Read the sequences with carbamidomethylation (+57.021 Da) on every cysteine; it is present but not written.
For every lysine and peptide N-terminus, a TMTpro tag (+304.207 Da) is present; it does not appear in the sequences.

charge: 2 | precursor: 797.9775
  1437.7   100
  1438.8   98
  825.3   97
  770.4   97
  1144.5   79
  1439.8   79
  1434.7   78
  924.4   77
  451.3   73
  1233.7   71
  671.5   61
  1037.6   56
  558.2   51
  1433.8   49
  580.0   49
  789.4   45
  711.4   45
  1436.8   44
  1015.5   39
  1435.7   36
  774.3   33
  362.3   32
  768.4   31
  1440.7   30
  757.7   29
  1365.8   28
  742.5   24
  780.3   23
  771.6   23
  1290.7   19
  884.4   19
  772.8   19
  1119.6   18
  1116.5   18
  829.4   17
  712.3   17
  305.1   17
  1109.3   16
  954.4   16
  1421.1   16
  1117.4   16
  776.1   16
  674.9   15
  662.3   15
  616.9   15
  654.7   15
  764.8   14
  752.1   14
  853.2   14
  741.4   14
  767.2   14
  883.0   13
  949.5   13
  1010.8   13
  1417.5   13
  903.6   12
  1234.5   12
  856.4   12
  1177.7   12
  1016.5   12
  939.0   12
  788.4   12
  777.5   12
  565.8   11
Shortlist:
1. GPVLVNMEK (prob. 0.99)
Formula: C59[13C]14H125N13[15N]4O19S
Mass error: -0.3 ppm
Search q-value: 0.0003
From protein: von Willebrand factor A domain-containing protein 8 (Vwa8, Q8CC88)
Residues: 1075-1083
Measured neutral mass: 1593.940 Da
Explained peaks: y1 (451.3), y2 (580.0), y3 (711.4), y4 (825.3), y5 (924.4), y6 (1037.6), y8 (1233.7), b1 (362.3), b3 (558.2), b4 (671.5), b5 (770.4), b6 (884.4), b7 (1015.5), b8 (1144.5), y7-NH3 (1119.6), y3 isotope (712.3), b7 isotope (1016.5)

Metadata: Species: Mus musculus. The sample: material: liver; mixed channels: liver from 8 mouse strains (129S1/SvImJ, A/J, C57BL/6J, CAST/EiJ, NOD/ShiLtJ, NZO/HlLtJ, PWK/PhJ, WSB/EiJ). The peptides come from proteins digested with trypsin. Instrument used: Orbitrap Eclipse. Fragmentation used: CID. Fragment masses are of low resolution, good to about 0.5 m/z.